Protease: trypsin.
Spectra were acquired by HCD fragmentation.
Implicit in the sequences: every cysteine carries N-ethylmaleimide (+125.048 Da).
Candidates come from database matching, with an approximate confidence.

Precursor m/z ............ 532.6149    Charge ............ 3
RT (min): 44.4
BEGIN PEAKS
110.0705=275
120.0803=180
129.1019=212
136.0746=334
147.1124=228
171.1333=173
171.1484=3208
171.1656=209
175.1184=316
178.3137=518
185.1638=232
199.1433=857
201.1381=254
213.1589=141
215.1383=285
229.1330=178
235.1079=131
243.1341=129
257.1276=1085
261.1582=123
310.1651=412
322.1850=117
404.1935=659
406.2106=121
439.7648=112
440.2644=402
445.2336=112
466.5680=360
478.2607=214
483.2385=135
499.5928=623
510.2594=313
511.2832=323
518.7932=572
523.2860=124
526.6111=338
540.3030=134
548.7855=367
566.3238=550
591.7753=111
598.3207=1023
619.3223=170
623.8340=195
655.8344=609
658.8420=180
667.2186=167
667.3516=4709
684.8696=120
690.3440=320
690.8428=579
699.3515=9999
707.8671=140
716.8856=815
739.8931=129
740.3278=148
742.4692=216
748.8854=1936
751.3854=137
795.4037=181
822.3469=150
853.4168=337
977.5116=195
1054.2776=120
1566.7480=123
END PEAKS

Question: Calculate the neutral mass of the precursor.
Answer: It is 1594.823 Da, since (m/z − 1.00728) × 3 gives that value.

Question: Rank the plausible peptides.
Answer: VVSDVSRPHPM(+15.99)TVR (almost certain, 98%)

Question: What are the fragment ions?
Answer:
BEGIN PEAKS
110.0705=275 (Imm-H)
120.0803=180 (none)
129.1019=212 (none)
136.0746=334 (none)
147.1124=228 (none)
171.1333=173 (none)
171.1484=3208 (a2)
171.1656=209 (none)
175.1184=316 (y1)
178.3137=518 (none)
185.1638=232 (none)
199.1433=857 (b2)
201.1381=254 (none)
213.1589=141 (none)
215.1383=285 (none)
229.1330=178 (none)
235.1079=131 (none)
243.1341=129 (none)
257.1276=1085 (none)
261.1582=123 (none)
310.1651=412 (y5++)
322.1850=117 (none)
404.1935=659 (none)
406.2106=121 (none)
439.7648=112 (none)
440.2644=402 (int VSRP)
445.2336=112 (none)
466.5680=360 (y12+++)
478.2607=214 (none)
483.2385=135 (none)
499.5928=623 (y13+++)
510.2594=313 (none)
511.2832=323 (precursor-CH4SO+++)
518.7932=572 (none)
523.2860=124 (none)
526.6111=338 (precursor-H2O+++)
540.3030=134 (none)
548.7855=367 (y9++)
566.3238=550 (y10-CH4SO++)
591.7753=111 (none)
598.3207=1023 (y10++)
619.3223=170 (y5)
623.8340=195 (y11-CH4SO++)
655.8344=609 (y11++)
658.8420=180 (none)
667.2186=167 (none)
667.3516=4709 (y12-CH4SO++)
684.8696=120 (none)
690.3440=320 (y12-H2O++)
690.8428=579 (y12-NH3++)
699.3515=9999 (y12++)
707.8671=140 (none)
716.8856=815 (y13-CH4SO++)
739.8931=129 (none)
740.3278=148 (none)
742.4692=216 (none)
748.8854=1936 (y13++)
751.3854=137 (none)
795.4037=181 (none)
822.3469=150 (none)
853.4168=337 (none)
977.5116=195 (b9)
1054.2776=120 (none)
1566.7480=123 (none)
END PEAKS